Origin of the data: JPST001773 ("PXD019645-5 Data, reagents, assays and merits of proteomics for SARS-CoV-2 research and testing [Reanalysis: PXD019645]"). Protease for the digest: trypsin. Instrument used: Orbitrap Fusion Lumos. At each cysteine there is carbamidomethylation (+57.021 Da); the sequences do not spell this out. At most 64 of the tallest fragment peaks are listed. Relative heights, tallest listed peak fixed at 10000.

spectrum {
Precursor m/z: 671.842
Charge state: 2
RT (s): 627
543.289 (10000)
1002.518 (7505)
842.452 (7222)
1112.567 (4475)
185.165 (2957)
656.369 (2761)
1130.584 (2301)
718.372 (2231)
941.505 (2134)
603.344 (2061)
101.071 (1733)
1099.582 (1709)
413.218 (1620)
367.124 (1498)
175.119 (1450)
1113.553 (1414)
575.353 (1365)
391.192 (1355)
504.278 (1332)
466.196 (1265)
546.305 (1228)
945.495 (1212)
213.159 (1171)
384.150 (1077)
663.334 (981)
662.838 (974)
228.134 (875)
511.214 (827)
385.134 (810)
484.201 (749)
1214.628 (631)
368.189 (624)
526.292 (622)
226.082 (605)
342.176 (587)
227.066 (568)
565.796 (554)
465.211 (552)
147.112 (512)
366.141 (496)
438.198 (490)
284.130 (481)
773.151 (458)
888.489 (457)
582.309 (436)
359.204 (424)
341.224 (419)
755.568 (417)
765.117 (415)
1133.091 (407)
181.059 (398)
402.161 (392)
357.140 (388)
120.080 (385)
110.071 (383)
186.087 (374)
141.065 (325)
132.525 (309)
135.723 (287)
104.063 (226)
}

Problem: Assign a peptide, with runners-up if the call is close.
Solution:
* QDGTVWIPSPSR, very high

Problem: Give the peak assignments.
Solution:
mz,ion
543.29,y5
842.45,y7
656.37,y6
941.51,y8
101.07,a1
1099.58,y10
413.22,y7-NH3²⁺
175.12,y1
384.15,b4-H2O
663.33,precursor-NH3²⁺
662.84,precursor-H2O²⁺
385.13,b4-NH3
484.20,b5-NH3
1214.63,y11
226.08,b2-H2O
342.18,y3-NH3
227.07,b2-NH3
359.20,y3
402.16,b4
Probably mixed in: LVQGGGLDVLSER/2 at m/z 671.87, with b2 213.16, y3 391.19, y4 504.28, y5 603.34, y6 718.37, y9 945.50, y10 1002.52, y11 1130.58